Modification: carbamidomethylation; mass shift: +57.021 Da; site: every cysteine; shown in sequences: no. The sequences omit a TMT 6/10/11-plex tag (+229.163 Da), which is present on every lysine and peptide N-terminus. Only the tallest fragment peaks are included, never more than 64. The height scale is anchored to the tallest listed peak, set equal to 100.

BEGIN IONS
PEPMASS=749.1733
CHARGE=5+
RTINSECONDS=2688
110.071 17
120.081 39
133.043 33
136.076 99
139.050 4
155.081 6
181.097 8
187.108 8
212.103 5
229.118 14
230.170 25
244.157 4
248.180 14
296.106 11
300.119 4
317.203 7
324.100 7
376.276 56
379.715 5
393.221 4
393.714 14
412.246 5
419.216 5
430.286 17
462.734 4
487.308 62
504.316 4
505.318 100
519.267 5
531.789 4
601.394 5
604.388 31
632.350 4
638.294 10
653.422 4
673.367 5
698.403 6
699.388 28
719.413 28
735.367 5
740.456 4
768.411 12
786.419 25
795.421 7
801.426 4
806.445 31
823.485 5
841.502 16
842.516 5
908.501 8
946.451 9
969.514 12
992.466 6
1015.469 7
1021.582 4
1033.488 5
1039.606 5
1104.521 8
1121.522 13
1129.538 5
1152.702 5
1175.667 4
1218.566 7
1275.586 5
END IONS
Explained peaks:
immonium H 110.071
immonium C(cam) 133.043
immonium Y 136.076
internal GP 155.081
internal PN 212.103
internal VE 229.118
intact tag 230.170
y2-H2O²⁺ 244.157
internal YC-CO 296.106
internal PN[+0.9840]S 300.119
b1 317.203
internal YC 324.100
y1 376.276
b2 430.286
b3 487.308
y2 505.318
y3 604.388
y8-NH3²⁺ 638.294
b5 699.388
y4 719.413
b6-H2O 768.411
b6 786.419
y5 806.445
b7 946.451
y6 969.514
b8-H2O 1015.469
b8 1033.488
b9 1104.521
y7 1129.538
b10 1218.566
b11 1275.586
First choice: SLGPN[+0.9840]SCSANGPGLYLIHGPNLYCYSDVEK
Certainty: 95%
Modifications: deamidation on N5; Elemental formula: C159[13C]8H255N39[15N]2O52S2; From protein: Hemopexin (HPX, P02790); Position in protein: 412-441

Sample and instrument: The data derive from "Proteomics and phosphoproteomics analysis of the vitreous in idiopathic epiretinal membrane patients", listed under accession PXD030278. The sample was obtained from Homo sapiens. Experimental condition: material: vitreous humor. Proteins were subjected to digestion with trypsin. Instrument and fragmentation method: Orbitrap Exploris 480, HCD.